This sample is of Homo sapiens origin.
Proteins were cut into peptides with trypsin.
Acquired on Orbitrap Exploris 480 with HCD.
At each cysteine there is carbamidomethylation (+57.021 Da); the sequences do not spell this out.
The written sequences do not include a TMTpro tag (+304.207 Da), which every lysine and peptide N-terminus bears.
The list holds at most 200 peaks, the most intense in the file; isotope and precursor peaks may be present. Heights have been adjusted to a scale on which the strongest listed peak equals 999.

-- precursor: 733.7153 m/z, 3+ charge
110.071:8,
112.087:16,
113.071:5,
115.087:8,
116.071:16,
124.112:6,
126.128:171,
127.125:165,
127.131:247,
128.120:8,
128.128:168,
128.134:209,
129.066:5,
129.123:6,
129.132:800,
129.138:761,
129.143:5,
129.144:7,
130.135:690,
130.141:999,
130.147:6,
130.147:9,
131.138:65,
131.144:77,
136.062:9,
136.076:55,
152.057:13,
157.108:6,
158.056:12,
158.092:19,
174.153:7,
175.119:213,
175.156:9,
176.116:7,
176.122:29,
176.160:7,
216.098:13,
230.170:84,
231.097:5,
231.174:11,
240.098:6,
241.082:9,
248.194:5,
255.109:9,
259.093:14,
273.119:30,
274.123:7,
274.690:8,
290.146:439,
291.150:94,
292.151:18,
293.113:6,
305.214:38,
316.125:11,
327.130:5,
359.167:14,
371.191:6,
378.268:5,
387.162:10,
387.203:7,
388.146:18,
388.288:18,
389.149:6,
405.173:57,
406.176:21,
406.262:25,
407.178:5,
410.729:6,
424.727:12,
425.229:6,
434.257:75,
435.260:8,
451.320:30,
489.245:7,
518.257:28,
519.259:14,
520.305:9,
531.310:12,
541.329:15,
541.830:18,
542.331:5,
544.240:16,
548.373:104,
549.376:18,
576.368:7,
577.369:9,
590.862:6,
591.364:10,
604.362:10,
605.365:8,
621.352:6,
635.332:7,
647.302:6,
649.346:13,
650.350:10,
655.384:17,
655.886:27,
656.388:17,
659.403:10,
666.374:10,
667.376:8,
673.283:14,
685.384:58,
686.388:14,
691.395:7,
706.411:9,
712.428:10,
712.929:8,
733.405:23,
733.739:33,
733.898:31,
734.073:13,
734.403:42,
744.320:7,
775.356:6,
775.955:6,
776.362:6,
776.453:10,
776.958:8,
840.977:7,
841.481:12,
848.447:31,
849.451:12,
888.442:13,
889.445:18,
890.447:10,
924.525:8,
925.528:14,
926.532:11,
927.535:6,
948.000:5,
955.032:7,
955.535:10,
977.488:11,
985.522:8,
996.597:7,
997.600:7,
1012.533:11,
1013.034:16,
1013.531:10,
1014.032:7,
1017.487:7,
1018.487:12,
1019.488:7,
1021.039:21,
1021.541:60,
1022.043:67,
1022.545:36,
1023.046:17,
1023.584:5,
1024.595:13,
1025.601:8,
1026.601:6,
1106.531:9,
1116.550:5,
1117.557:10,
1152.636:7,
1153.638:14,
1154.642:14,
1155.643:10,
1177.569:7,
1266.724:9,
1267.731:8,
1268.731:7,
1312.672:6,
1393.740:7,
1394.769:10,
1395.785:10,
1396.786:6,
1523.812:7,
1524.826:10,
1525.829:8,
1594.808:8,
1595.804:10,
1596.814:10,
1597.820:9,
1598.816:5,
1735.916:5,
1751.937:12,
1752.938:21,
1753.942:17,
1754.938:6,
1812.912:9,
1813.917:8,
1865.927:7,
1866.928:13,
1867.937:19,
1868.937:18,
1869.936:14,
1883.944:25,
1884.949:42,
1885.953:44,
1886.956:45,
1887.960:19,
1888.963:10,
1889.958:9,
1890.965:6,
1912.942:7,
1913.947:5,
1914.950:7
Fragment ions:
- 451.320: y1
- 548.373: y2
- 274.690: y2^2+
- 434.257: b1
- 531.310: b2
- 685.384: b4
- 848.447: b5
- 977.488: b6
- 1106.531: b7
- 1177.569: b8
- 659.403: y3-NH3
- 406.262: a1
- 136.076: immonium Y
- 305.214: tag ion
- 126.128: tag reporter
- 127.125: tag reporter
- 127.131: tag reporter
- 128.128: tag reporter
- 128.134: tag reporter
- 129.132: tag reporter
- 129.138: tag reporter
- 129.143: tag reporter
- 129.144: tag reporter
- 130.135: tag reporter
- 130.141: tag reporter
- 130.147: tag reporter
- 130.147: tag reporter
- 131.138: tag reporter
- 131.144: tag reporter
- 435.260: b1 iso1
- 549.376: y2 iso1
- 686.388: b4 iso1
- 849.451: b5 iso1
Candidate: EPPGYEEAMSQQPK
ID confidence: 0.99
PTMs: only the fixed ones
Chemical formula: C84[13C]14H153N19[15N]4O31S
Precursor error: +3.0 ppm
Backbone bonds with an ion: 9 of 13
Protein match: Myocardin-related transcription factor A (MRTFA, Q969V6)
Location: 724-737
Observed mass: 2198.124 Da